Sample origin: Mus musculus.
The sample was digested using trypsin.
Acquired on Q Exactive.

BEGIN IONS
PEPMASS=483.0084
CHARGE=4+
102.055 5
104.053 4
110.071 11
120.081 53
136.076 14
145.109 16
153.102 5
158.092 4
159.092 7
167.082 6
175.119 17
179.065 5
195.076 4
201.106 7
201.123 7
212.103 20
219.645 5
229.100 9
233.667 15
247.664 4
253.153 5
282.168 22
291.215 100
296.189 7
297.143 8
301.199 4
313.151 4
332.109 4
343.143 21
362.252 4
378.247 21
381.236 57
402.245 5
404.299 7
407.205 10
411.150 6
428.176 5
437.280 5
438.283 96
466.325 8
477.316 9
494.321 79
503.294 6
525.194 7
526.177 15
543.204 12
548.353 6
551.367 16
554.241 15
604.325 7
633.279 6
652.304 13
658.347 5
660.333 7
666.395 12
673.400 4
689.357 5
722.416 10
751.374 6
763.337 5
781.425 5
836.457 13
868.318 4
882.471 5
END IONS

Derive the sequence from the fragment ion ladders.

For the precursor at m/z 483.0084 in charge state 4+, the neutral mass is 1928.004 Da.

y ladder (C-terminus first), start = water + proton (19.018):
y1 291.215: +272.197 = K(+144.10)
y2 438.283: +147.068 = F
y3 551.367: +113.084 = L/I
y4 666.395: +115.028 = D
y5 781.425: +115.030 = D
y6 882.471: +101.046 = T
Remainder from the last y ion to MH+: 1046.54 = a gap (residues unknown)

b-ion ladder, read starting at the N-terminus, from a single proton (1.007):
b1 282.168: +281.161 = H with the terminal +144.10
b2 381.236: +99.068 = V
b3 494.321: +113.085 = L/I
b5 722.416: +228.095 = a gap consistent with D + L/I, or E + V, or M + P, or N + N
b6 836.457: +114.041 = N

Given the precursor mass, the b ion at 836.457 and the y ion at 882.471 break bonds that are 211.09 apart: a gap consistent with N + P

Together the steps give [iTRAQ4plex]-HVL<gap 228.095>N<gap 211.09>TDDLFK[iTRAQ4plex], with each open stretch written as its mass. Mass does not tell L from I, so L stands for either.

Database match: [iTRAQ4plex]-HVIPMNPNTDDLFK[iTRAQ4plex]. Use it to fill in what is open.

PM accounts for the 228.095 gap (calc. 228.093).
PN accounts for the 211.09 gap (calc. 211.096).
Total: 1928.007 Da calculated, 1928.004 Da from the precursor.

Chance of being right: 99%
Labelled peaks:
104.053 → imm(M)
110.071 → imm(H)
120.081 → imm(F)
145.109 → whole tag
201.106 → internal PM-28
212.103 → internal NP
219.645 → y2(2+)
229.100 → internal PM
247.664 → b3(2+)
282.168 → b1
291.215 → y1
296.189 → b4(2+)
313.151 → internal PNT
332.109 → internal TDD
343.143 → internal PMN
381.236 → b2
428.176 → internal PNTD
438.283 → y2
466.325 → a3
494.321 → b3
543.204 → internal PNTDD
551.367 → y3
554.241 → internal PMNPN
666.395 → y4
722.416 → b5
781.425 → y5
836.457 → b6
882.471 → y6